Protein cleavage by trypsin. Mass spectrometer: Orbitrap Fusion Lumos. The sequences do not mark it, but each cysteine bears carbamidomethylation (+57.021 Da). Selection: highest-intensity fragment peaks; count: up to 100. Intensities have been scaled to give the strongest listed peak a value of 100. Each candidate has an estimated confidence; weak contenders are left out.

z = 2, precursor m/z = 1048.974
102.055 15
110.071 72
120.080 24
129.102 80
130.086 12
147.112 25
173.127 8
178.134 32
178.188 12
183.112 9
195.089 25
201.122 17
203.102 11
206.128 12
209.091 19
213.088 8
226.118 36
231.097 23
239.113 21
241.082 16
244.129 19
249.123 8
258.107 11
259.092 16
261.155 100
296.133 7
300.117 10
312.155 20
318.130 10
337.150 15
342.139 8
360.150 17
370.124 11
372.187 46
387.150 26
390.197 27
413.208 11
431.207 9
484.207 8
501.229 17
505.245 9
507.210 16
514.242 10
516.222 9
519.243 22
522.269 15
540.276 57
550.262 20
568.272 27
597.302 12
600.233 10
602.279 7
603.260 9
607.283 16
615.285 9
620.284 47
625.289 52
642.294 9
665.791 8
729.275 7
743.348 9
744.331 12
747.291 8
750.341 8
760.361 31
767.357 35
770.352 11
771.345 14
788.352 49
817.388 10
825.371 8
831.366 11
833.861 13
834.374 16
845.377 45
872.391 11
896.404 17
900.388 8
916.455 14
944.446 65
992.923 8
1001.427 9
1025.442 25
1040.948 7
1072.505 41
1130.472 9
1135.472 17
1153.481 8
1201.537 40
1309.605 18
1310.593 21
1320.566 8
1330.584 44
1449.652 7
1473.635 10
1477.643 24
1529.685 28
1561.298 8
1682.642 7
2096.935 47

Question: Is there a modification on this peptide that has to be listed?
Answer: No, nothing to report.

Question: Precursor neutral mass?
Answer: First m/z − 1.00728, then × 2: 2095.933 Da.

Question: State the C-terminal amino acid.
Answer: K = lysine.

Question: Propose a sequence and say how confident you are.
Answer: LSETHGYGVQEEFTEENK, high

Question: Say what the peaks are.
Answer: 102.055: Imm-E, 110.071: Imm-H, 120.080: Imm-F, 129.102: y1-H2O, 130.086: y1-NH3, 147.112: y1, 173.127: a2, 183.112: b2-H2O, 195.089: int. HG, 201.122: b2, 203.102: int. ET-CO, 213.088: int. ET-H2O, 231.097: int. ET, 239.113: int. TH, 241.082: int. EE-H2O, 244.129: y2-NH3, 249.123: int. FT, 258.107: int. QE, 259.092: int. EE, 261.155: y2, 296.133: int. THG, 300.117: int. SET-H2O, 312.155: b3-H2O, 318.130: int. SET, 372.187: y3-H2O, 387.150: int. QEE, 390.197: y3, 413.208: b4-H2O, 431.207: b4, 501.229: y4-H2O, 507.210: int. EEFT, 519.243: y4, 540.276: a5, 550.262: b5-H2O, 568.272: b5, 602.279: y5-H2O, 603.260: y5-NH3, 607.283: b6-H2O, 620.284: y5, 625.289: b6, 665.791: b12^2, 750.341: y6-NH3, 760.361: a7, 767.357: y6, 770.352: b7-H2O, 788.352: b7, 825.371: y14-NH3^2, 833.861: y14^2, 845.377: b8, 896.404: y7, 916.455: a9, 944.446: b9, 1025.442: y8, 1072.505: b10, 1135.472: y9-H2O, 1153.481: y9, 1201.537: b11, 1309.605: y11, 1330.584: b12, 1449.652: a13, 1477.643: b13, 1529.685: y13, 2096.935: precursor

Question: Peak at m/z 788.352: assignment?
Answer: Assignment for m/z 788.352: b7, i.e. the first 7 residues (LSETHGY), charge 1+.

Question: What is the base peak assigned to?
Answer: m/z 261.155 is y2: the last 2 residues (NK), charge 1+.

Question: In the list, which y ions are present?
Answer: y1, y2, y3, y4, y5, y6, y7, y8, y9, y11, y13 and y14.